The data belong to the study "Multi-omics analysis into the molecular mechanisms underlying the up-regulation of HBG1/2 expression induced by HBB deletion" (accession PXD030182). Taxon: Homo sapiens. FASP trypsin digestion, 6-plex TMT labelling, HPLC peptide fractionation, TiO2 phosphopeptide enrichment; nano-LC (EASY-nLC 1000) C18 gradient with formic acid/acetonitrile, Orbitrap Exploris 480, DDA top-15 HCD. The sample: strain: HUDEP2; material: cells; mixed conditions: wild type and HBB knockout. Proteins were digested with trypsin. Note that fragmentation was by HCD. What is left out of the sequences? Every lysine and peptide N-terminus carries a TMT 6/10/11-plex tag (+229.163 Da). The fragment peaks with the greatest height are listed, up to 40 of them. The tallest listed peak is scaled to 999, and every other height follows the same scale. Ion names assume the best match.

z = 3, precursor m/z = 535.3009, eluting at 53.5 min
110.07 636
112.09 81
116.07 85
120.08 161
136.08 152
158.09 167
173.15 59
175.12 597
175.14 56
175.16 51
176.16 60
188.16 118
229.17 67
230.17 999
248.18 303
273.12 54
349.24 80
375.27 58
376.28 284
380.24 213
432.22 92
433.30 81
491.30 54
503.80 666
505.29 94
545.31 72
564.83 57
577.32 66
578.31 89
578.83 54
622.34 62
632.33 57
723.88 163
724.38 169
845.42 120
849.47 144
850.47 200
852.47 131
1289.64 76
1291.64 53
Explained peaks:
175.12 y1
845.42 y7
380.24 b3^2+
505.29 b5^2+
578.83 b6^2+
622.34 b7^2+
158.09 y1-NH3
112.09 imm R-NH3
120.08 imm F
136.08 imm Y
230.17 intact tag
Best hit: GKDYSFSSVR
Posterior probability: 99%
Competing matches: none
Precursor error: +2.3 ppm; Protein match: Tetratricopeptide repeat protein 5 (TTC5, Q8N0Z6); Residues: 400-409; Precursor neutral mass: 1602.881 Da; Residues the ladder does not order: G1-D3, Y4-S5, S8-V9